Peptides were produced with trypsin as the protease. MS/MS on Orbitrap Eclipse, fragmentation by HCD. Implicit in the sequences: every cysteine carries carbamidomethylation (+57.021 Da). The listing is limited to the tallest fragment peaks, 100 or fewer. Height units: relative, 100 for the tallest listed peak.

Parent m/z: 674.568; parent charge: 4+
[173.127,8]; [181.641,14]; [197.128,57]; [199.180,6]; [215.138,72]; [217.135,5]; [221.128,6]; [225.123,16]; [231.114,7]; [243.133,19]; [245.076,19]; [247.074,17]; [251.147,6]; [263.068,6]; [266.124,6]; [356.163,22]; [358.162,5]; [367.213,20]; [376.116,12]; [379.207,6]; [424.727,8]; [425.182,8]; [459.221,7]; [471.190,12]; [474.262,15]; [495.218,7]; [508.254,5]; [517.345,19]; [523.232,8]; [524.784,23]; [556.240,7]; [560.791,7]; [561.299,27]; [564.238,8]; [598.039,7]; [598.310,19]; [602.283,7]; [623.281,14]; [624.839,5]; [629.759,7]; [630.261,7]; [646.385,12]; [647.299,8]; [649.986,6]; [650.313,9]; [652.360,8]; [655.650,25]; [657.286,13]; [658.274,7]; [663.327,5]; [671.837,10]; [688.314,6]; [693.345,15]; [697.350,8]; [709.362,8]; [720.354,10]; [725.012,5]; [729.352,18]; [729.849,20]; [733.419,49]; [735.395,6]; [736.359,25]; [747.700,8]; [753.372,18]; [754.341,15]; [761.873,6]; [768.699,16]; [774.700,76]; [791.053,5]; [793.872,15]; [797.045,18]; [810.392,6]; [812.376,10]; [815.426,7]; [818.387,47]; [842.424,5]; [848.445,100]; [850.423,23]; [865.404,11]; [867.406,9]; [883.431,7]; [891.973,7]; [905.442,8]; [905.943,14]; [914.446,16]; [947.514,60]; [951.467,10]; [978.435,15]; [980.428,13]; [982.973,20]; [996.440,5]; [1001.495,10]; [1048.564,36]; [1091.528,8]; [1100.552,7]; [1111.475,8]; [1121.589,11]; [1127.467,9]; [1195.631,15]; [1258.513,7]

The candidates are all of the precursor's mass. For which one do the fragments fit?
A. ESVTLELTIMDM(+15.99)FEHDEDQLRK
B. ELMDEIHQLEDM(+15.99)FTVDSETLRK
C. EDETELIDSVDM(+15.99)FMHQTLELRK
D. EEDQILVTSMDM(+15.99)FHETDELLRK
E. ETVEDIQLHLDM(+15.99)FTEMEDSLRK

B = ELMDEIHQLEDM(+15.99)FTVDSETLRK.

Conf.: very strong
Marked peaks: 215.138 = a2, 225.123 = b2-H2O, 243.133 = b2, 245.076 = DE internal, 247.074 = MD internal, 263.068 = DM(+15.99) internal, 266.124 = HQ internal, 356.163 = b3-H2O, 358.162 = DEI internal, 367.213 = y6++, 376.116 = MDE internal, 379.207 = IHQ internal, 424.727 = y7++, 471.190 = b4-H2O, 474.262 = y8++, 495.218 = DEIH internal, 508.254 = EIHQ internal, 517.345 = y4, 524.784 = y9++, 646.385 = y5, 655.650 = y16+++, 663.327 = y11-NH3++, 671.837 = y11++, 693.345 = y17+++, 697.350 = y12-CH4SO++, 729.352 = y12++, 729.849 = y12++ isotope, 733.419 = y6, 736.359 = y18+++, 761.873 = y13-CH4SO++, 774.700 = y19+++, 793.872 = y13++, 818.387 = y20+++, 848.445 = y7, 905.442 = y15-H2O++, 905.943 = y15-H2O++ isotope, 914.446 = y15++, 947.514 = y8, 978.435 = b8-H2O, 982.973 = y16++, 996.440 = b8, 1048.564 = y9, 1091.528 = b9-H2O, 1195.631 = y10